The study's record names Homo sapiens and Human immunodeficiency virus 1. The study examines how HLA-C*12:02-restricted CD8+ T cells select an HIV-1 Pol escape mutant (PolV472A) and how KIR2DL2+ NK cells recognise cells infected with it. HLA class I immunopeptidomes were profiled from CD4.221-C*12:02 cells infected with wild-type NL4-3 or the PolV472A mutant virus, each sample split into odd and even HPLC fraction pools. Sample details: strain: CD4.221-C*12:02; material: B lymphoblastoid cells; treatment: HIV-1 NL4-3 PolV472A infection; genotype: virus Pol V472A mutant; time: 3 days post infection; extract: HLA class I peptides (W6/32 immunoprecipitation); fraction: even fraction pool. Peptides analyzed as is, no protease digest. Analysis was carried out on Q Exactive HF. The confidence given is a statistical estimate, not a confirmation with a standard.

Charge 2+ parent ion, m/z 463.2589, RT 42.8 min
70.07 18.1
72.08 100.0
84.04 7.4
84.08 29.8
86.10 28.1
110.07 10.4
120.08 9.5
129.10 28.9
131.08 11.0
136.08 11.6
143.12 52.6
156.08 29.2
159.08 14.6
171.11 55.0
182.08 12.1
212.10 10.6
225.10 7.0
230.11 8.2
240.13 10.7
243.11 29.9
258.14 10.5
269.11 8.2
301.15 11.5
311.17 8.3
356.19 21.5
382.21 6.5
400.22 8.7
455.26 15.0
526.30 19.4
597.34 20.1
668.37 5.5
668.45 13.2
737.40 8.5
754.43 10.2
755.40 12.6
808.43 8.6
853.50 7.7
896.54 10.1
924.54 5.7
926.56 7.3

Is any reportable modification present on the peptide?
No reportable modification.

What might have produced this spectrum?
1) VASAAAVLSH, secure

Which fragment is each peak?
Imm-V 72.08, Imm-L/I 86.10, Imm-H 110.07, int. AS-CO 131.08, a2+ 143.12, y1+ 156.08, int. AS 159.08, b2+ 171.11, int. ASA-H2O 212.10, y2-H2O+ 225.10, int. ASA 230.11, b3-H2O+ 240.13, y2+ 243.11, b3+ 258.14, int. ASAA 301.15, b4-H2O+ 311.17, y3+ 356.19, b5-H2O+ 382.21, b5+ 400.22, y4+ 455.26, y5+ 526.30, y6+ 597.34, y7+ 668.37, y8-H2O+ 737.40, y8+ 755.40, y9-H2O+ 808.43

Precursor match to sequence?
The deviation from the calculated m/z of 463.2587 is +0.4 ppm.